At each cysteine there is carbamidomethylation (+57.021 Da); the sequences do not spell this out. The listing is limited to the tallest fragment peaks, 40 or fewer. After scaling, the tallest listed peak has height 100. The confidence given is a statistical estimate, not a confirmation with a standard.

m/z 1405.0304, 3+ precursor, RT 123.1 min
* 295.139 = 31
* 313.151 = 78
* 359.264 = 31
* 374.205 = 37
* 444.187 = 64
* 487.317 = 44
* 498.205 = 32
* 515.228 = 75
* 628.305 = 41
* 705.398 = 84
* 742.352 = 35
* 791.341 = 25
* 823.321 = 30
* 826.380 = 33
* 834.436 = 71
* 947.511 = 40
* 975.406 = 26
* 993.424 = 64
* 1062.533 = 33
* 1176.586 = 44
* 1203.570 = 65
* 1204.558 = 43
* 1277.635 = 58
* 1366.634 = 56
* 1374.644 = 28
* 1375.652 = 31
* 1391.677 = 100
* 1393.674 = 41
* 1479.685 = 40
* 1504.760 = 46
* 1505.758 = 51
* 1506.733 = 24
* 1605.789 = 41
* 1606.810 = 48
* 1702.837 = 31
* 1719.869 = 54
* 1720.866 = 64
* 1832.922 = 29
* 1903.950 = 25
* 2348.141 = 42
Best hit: GIGSFNSSQDPLYIIDGVPTTM(ox)ALNTLNTNDIESMQVLK
How sure: highly likely, 90%
Alternative assignments: none in contention
Monoisotopic mass: 4212.0606 Da | Precursor error: +2.1 ppm | Bonds covered: 18 of 38 | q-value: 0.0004 | Measured neutral mass: 4212.069 Da
Assignments: 359.264 is y3; 374.205 is int(PLY); 487.317 is y4; 705.398 is y6; 834.436 is y7; 947.511 is y8; 975.406 is b10-H2O; 993.424 is b10; 1062.533 is y9; 1176.586 is y10; 1203.570 is b12; 1277.635 is y11; 1366.634 is b13; 1374.644 is y12-NH3; 1375.652 is y12-NH3 13C; 1391.677 is y12; 1479.685 is b14; 1504.760 is y13; 1505.758 is y27^2; 1605.789 is y14; 1702.837 is y15-NH3; 1719.869 is y15; 1720.866 is y15 13C; 1832.922 is y16; 1903.950 is y17

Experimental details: Fecal proteins reduced (DTT), alkylated (iodoacetamide), SP3 bead clean-up, trypsin digestion, two peptide elution fractions; nanoLC on Acclaim PepMap C18 coupled via TriVersa NanoMate to Q Exactive HF, full MS 350-1550 m/z at 120,000 resolution, label-free. Conditions of this sample: organism: human gut metagenome; material: feces. Proteolytic enzyme: trypsin. Data acquired on Q Exactive HF.